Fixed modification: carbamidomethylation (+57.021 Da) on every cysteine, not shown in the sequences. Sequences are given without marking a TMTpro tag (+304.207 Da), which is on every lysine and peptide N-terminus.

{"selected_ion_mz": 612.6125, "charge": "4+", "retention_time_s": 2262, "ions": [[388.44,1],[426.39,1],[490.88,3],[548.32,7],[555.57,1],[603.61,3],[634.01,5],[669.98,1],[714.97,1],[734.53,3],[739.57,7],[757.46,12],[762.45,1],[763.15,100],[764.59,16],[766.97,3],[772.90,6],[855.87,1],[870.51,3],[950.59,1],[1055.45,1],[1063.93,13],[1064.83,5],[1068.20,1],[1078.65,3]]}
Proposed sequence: KNEEDENKPK
Reliability: high
Share of listed intensity explained: 3% | Cleavages seen: 1 of 9 | Observed mass: 2446.421 Da | Order not fixed by the main ion series: K1-K8, P9-K10
Identified fragments:
548.32 → y2

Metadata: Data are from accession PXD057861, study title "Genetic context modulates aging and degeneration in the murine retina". This one is from Mus musculus. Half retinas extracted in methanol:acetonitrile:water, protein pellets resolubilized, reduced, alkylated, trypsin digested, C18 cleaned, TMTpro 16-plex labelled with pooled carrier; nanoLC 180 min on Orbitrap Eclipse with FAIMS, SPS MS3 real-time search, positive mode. Peptides were produced with trypsin as the protease. MS2 spectra: CID, acquired on Orbitrap Eclipse. Fragments were measured at unit resolution, so match them within 0.5 m/z.